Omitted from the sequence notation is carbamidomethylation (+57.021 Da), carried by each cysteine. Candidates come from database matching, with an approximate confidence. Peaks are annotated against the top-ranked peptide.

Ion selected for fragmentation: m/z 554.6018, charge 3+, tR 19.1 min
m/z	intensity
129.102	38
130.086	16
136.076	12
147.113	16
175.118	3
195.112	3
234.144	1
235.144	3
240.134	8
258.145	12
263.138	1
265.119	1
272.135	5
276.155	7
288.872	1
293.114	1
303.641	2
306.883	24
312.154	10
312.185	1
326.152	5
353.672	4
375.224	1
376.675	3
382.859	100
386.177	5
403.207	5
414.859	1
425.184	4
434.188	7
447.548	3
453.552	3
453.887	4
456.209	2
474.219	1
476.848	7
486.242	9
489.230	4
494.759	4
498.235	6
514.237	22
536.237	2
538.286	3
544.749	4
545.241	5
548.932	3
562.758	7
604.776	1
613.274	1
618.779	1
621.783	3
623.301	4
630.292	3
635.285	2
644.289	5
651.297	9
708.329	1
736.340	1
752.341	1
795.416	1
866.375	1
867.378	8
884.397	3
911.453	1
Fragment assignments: [(147.11, "y1"), (276.16, "y2"), (375.22, "y3"), (538.29, "y4"), (795.42, "y6"), (272.14, "b2"), (386.18, "b3"), (514.24, "b4"), (651.30, "b5"), (326.15, "b5^2"), (752.34, "b6"), (376.68, "b6^2"), (867.38, "b7"), (434.19, "b7^2"), (498.24, "b8^2"), (562.76, "b9^2"), (644.29, "b10^2"), (129.10, "y1-H2O"), (130.09, "y1-NH3"), (258.15, "y2-H2O"), (630.29, "y10-NH3^2"), (425.18, "b7-H2O^2"), (489.23, "b8-H2O^2"), (635.29, "b10-H2O^2"), (486.24, "a4"), (623.30, "a5"), (548.93, "precursor-NH3^3"), (474.22, "internal TDKE"), (536.24, "internal DKEY"), (136.08, "imm(Y)")]
Proposed peptides:
  RDNQHTDKEYVEK (very high)
PTMs: none | Precursor error: +1.8 ppm | Explained intensity: 50% | Backbone bonds with an ion: 11 of 12 | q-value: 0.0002 | Organism: Treponema denticola

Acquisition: Sample: Treponema denticola ATCC 35405. The sample: strain: ATCC 35405. The proteins were cleaved with trypsin. The mass spectrometer used for acquisition was Q Exactive.